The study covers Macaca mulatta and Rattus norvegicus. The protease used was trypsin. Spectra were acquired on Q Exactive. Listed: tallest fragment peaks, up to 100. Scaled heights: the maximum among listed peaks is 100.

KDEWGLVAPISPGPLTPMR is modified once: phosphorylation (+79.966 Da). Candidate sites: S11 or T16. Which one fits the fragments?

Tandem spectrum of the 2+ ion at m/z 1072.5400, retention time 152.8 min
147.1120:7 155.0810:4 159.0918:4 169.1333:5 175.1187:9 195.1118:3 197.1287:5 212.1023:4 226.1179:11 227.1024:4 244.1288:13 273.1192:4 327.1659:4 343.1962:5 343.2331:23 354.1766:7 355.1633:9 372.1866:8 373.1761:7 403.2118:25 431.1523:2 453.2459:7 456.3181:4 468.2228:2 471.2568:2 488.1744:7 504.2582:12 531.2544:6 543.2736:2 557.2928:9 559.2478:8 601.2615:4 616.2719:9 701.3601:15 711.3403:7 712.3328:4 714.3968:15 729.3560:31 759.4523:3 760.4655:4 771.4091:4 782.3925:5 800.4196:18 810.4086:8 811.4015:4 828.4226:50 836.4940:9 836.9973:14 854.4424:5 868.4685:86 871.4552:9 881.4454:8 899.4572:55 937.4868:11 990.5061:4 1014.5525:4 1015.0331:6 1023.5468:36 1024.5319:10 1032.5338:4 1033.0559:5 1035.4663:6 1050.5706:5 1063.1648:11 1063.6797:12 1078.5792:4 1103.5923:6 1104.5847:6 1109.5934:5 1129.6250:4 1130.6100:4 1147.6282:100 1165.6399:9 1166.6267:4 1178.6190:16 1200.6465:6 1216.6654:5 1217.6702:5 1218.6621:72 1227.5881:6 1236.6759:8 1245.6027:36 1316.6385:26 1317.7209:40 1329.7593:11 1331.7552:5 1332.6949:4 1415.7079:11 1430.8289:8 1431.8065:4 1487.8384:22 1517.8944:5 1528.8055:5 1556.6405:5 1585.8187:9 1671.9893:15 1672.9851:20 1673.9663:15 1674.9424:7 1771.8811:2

S11 bears the modification, and the peptide is KDEWGLVAPIS[+79.9663]PGPLTPMR. Checked against y4 at 504.2582, y6 at 714.3968 and y8 at 868.4685: S11 fits, no fit for T16.

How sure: probable, 90%
Annotated peaks: 155.0810 [internal PG], 159.0918 [Imm-W], 175.1187 [y1], 226.1179 [b2-H2O], 227.1024 [b2-NH3], 244.1288 [b2], 355.1633 [b3-H2O], 373.1761 [b3], 403.2118 [y3], 431.1523 [internal DEW], 488.1744 [internal DEWG], 504.2582 [y4], 531.2544 [a4], 559.2478 [b4], 616.2719 [b5], 701.3601 [a6], 711.3403 [b6-H2O], 712.3328 [b6-NH3], 714.3968 [y6], 729.3560 [b6], 771.4091 [y7], 810.4086 [b7-H2O], 811.4015 [b7-NH3], 828.4226 [b7], 868.4685 [y8], 881.4454 [b8-H2O], 899.4572 [b8], 937.4868 [y9-H3PO4], 1023.5468 [p-H3PO4²⁺], 1035.4663 [y9], 1050.5706 [y10-H3PO4], 1109.5934 [b10], 1147.6282 [y11-H3PO4], 1178.6190 [b11-H3PO4], 1218.6621 [y12-H3PO4], 1227.5881 [y11-H2O], 1245.6027 [y11], 1316.6385 [y12], 1317.7209 [y13-H3PO4], 1332.6949 [b13-H3PO4], 1415.7079 [y13], 1430.8289 [y14-H3PO4], 1487.8384 [y15-H3PO4], 1528.8055 [y14], 1585.8187 [y15], 1771.8811 [y16]